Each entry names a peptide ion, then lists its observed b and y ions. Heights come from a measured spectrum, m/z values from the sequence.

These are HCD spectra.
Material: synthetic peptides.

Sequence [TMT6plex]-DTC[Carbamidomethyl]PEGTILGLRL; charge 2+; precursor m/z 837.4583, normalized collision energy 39
<pre>
• 288.203 → 13 y(2);
• 345.197 → 100 b(1);
• 446.245 → 25 b(2);
• 458.309 → 14 y(4);
• 571.393 → 10 y(5);
• 606.275 → 63 b(3);
• 684.477 → 5 y(6);
• 771.911 → 10 b(12)(2+);
• 832.371 → 18 b(5);
• 842.546 → 32 y(8);
• 889.392 → 16 b(6);
• 971.588 → 5 y(9);
• 990.440 → 33 b(7);
• 1068.641 → 30 y(10);
• 1103.524 → 10 b(8);
• 1216.608 → 15 b(9);
• 1228.672 → 10 y(11);
• 1273.630 → 5 b(10);
• 1329.719 → 30 y(12)
</pre>

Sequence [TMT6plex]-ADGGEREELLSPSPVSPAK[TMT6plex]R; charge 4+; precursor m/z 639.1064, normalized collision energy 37
<pre>
• 175.119 → 35 y(1);
• 266.692 → 1 y(2)(2+);
• 301.207 → 9 b(1);
• 302.211 → 2 y(3)(2+);
• 328.545 → 2 y(7)(3+);
• 350.737 → 21 y(4)(2+);
• 389.906 → 4 y(9)(3+);
• 394.253 → 13 y(5)(2+);
• 408.214 → 24 b(6)(2+);
• 416.234 → 66 b(2);
• 418.917 → 1 y(10)(3+);
• 443.787 → 2 y(6)(2+);
• 472.735 → 10 b(7)(2+);
• 473.256 → 7 b(3);
• 492.314 → 49 y(7)(2+);
• 530.277 → 9 b(4);
• 532.377 → 1 y(2);
• 535.830 → 14 y(8)(2+);
• 537.257 → 44 b(8)(2+);
• 584.356 → 83 y(9)(2+);
• 593.799 → 29 b(9)(2+);
• 603.414 → 2 y(3);
• 627.872 → 81 y(10)(2+);
• 632.369 → 33 y(15)(3+);
• 650.341 → 37 b(10)(2+);
• 659.320 → 23 b(5);
• 684.414 → 46 y(11)(2+);
• 693.857 → 65 b(11)(2+);
• 700.467 → 21 y(4);
• 713.397 → 100 y(18)(3+);
• 740.956 → 30 y(12)(2+);
• 742.383 → 4 b(12)(2+);
• 751.739 → 12 y(19)(3+);
• 785.899 → 86 b(13)(2+);
• 793.769 → 32 b(19)(3+);
• 805.477 → 10 y(13)(2+);
• 834.426 → 2 b(14)(2+);
• 869.999 → 15 y(14)(2+);
• 883.960 → 10 b(15)(2+);
• 886.567 → 5 y(6);
• 983.620 → 14 y(7);
• 1012.570 → 2 y(16)(2+);
• 1070.652 → 5 y(8);
• 1167.705 → 6 y(9);
• 1186.590 → 1 b(9);
• 1254.737 → 2 y(10);
• 1299.674 → 1 b(10);
• 1386.706 → 2 b(11)
</pre>

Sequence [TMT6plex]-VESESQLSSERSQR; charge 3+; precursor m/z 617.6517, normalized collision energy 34
<pre>
• 175.119 → 71 y(1);
• 273.659 → 72 y(4)(2+);
• 303.178 → 9 y(2);
• 329.239 → 24 b(1);
• 338.180 → 8 y(5)(2+);
• 381.696 → 21 y(6)(2+);
• 390.210 → 27 y(3);
• 425.212 → 9 y(7)(2+);
• 458.281 → 31 b(2);
• 481.754 → 7 y(8)(2+);
• 545.313 → 20 b(3);
• 545.784 → 9 y(9)(2+);
• 546.311 → 11 y(4);
• 589.300 → 99 y(10)(2+);
• 653.821 → 9 y(11)(2+);
• 674.356 → 100 b(4);
• 675.353 → 24 y(5);
• 697.337 → 56 y(12)(2+);
• 731.373 → 17 b(11)(2+);
• 761.388 → 36 b(5);
• 761.858 → 55 y(13)(2+);
• 774.889 → 9 b(12)(2+);
• 838.918 → 71 b(13)(2+);
• 849.417 → 63 y(7);
• 889.446 → 56 b(6);
• 1002.531 → 9 b(7);
• 1305.637 → 8 b(10)
</pre>

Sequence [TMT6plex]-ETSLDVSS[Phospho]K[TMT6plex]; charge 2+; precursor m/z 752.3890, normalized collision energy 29
<pre>
• 359.213 → 37 b(1);
• 376.276 → 65 y(1);
• 460.260 → 15 b(2);
• 547.292 → 16 b(3);
• 660.377 → 21 b(4);
• 729.375 → 19 y(4);
• 775.404 → 100 b(5);
• 874.472 → 25 b(6);
• 961.504 → 13 b(7)
</pre>

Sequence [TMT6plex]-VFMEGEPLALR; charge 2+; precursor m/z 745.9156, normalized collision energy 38
<pre>
• 175.119 → 88 y(1);
• 288.203 → 9 y(2);
• 329.239 → 97 b(1);
• 359.240 → 10 y(3);
• 472.324 → 2 y(4);
• 476.307 → 45 b(2);
• 569.377 → 100 y(5);
• 607.348 → 24 b(3);
• 698.420 → 3 y(6);
• 736.390 → 29 b(4);
• 755.441 → 38 y(7);
• 793.412 → 21 b(5);
• 884.484 → 14 y(8);
• 922.454 → 74 b(6);
• 1015.524 → 17 y(9);
• 1019.507 → 5 b(7);
• 1132.591 → 10 b(8);
• 1162.593 → 44 y(10);
• 1203.628 → 8 b(9);
• 1316.712 → 5 b(10)
</pre>

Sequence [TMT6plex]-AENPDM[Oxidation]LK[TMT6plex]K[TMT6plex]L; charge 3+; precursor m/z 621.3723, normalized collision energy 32
<pre>
• 301.207 → 38 b(1);
• 423.812 → 10 y(3)(2+);
• 430.250 → 38 b(2);
• 480.355 → 12 y(4)(2+);
• 489.360 → 18 y(2);
• 544.293 → 43 b(3);
• 553.872 → 91 y(5)(2+);
• 659.912 → 15 y(7)(2+);
• 687.379 → 6 b(8)(2+);
• 716.934 → 9 y(8)(2+);
• 756.373 → 100 b(5);
• 781.455 → 9 y(9)(2+)
</pre>

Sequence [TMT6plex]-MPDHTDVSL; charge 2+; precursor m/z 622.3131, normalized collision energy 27
<pre>
• 219.134 → 5 y(2);
• 318.202 → 2 y(3);
• 355.678 → 7 b(4)(2+);
• 361.211 → 3 b(1);
• 406.202 → 13 b(5)(2+);
• 463.716 → 100 b(6)(2+);
• 513.250 → 79 b(7)(2+);
• 534.277 → 2 y(5);
• 556.766 → 42 b(8)(2+);
• 573.290 → 6 b(3);
• 671.336 → 1 y(6);
• 710.349 → 7 b(4);
• 811.397 → 3 b(5);
• 883.416 → 1 y(8);
• 926.424 → 3 b(6);
• 1025.492 → 1 b(7)
</pre>

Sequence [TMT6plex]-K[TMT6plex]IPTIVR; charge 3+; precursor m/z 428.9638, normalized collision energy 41
<pre>
• 175.119 → 100 y(1);
• 274.187 → 11 y(2);
• 294.218 → 59 b(1)(2+);
• 350.760 → 60 b(2)(2+);
• 387.271 → 9 y(3);
• 399.286 → 8 b(3)(2+);
• 449.810 → 78 b(4)(2+);
• 488.319 → 11 y(4);
• 506.352 → 11 b(5)(2+);
• 585.372 → 50 y(5);
• 587.428 → 11 b(1);
• 698.456 → 13 y(6);
• 700.512 → 4 b(2)
</pre>

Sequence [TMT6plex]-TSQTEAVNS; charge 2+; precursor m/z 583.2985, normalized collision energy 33
<pre>
• 220.093 → 19 y(2);
• 319.161 → 3 y(3);
• 546.308 → 17 b(3);
• 647.356 → 16 b(4);
• 776.399 → 52 b(5);
• 847.436 → 100 b(6);
• 946.504 → 44 b(7)
</pre>

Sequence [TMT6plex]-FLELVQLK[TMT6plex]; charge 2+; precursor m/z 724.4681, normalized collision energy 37
<pre>
• 376.276 → 59 y(1);
• 377.239 → 69 b(1);
• 489.360 → 44 y(2);
• 490.323 → 36 b(2);
• 617.418 → 61 y(3);
• 619.365 → 100 b(3);
• 716.487 → 47 y(4);
• 732.449 → 78 b(4);
• 829.571 → 33 y(5);
• 831.518 → 58 b(5);
• 958.613 → 29 y(6);
• 959.576 → 49 b(6);
• 1071.698 → 29 y(7);
• 1072.660 → 22 b(7)
</pre>

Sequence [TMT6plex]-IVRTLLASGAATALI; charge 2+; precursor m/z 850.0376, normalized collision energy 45
<pre>
• 132.102 → 4 y(1);
• 245.186 → 12 y(2);
• 343.254 → 15 b(1);
• 442.323 → 10 b(2);
• 498.842 → 13 b(7)(2+);
• 542.358 → 19 b(8)(2+);
• 570.869 → 90 b(9)(2+);
• 598.424 → 4 b(3);
• 606.387 → 100 b(10)(2+);
• 641.906 → 51 b(11)(2+);
• 692.430 → 13 b(12)(2+);
• 727.948 → 2 b(13)(2+);
• 812.556 → 4 b(5);
• 925.640 → 4 b(6);
• 996.677 → 4 b(7);
• 1140.730 → 11 b(9);
• 1211.767 → 6 b(10);
• 1282.804 → 3 b(11);
• 1356.821 → 3 y(14)
</pre>

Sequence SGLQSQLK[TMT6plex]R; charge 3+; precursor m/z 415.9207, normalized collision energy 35
<pre>
• 145.061 → 7 b(2);
• 175.119 → 35 y(1);
• 258.145 → 3 b(3);
• 266.692 → 2 y(2)(2+);
• 323.234 → 3 y(3)(2+);
• 387.263 → 6 y(4)(2+);
• 430.779 → 61 y(5)(2+);
• 494.809 → 100 y(6)(2+);
• 551.351 → 30 y(7)(2+);
• 579.861 → 34 y(8)(2+)
</pre>

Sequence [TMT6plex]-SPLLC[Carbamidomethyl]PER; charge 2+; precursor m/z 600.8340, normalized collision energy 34
<pre>
• 175.119 → 93 y(1);
• 317.202 → 100 b(1);
• 401.214 → 19 y(3);
• 442.737 → 9 y(7)(2+);
• 527.339 → 37 b(3);
• 561.245 → 13 y(4);
• 640.423 → 60 b(4);
• 674.329 → 12 y(5);
• 787.413 → 6 y(6);
• 800.454 → 51 b(5);
• 884.466 → 90 y(7);
• 1026.549 → 20 b(7)
</pre>